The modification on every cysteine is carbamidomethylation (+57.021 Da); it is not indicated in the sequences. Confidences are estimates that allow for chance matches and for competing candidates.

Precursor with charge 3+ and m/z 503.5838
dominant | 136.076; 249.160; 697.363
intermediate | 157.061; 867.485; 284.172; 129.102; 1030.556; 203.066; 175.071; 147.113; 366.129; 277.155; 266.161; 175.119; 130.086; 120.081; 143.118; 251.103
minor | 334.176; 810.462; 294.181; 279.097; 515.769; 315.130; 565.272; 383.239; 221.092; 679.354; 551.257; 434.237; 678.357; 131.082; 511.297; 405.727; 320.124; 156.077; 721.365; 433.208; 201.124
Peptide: SDYIYGIGEQVHK
Confidence: 0.99
PTMs: none; Calculated monoisotopic mass: 1507.7307 Da; Precursor mass error: -0.8 ppm; Matched intensity: 72%; Protein's organism: Homo sapiens; Stretches of unproven order: S1-D2, G8-E9
Labelled peaks: 147.113 (y1+), 284.172 (y2+), 383.239 (y3+), 511.297 (y4+), 697.363 (y6+), 405.727 (y7++), 434.237 (y8++), 515.769 (y9++), 203.066 (b2+), 366.129 (b3+), 129.102 (y1-H2O+), 130.086 (y1-NH3+), 266.161 (y2-H2O+), 679.354 (y6-H2O+), 175.071 (a2+), 221.092 (internal-YG), 249.160 (internal-YI-CO), 251.103 (internal-DY-CO), 277.155 (internal-YI), 279.097 (internal-DY), 315.130 (internal-GEQ), 334.176 (internal-IYG), 136.076 (imm. Y)

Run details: Sample organism: Homo sapiens. Sample details: clinical group: histologically normal; time: fetal; material: gut; extract: basic reversed-phase peptide fractionation; method: basic reversed-phase fractionation, LTQ Orbitrap Elite; fraction: 04. Fragmentation by HCD.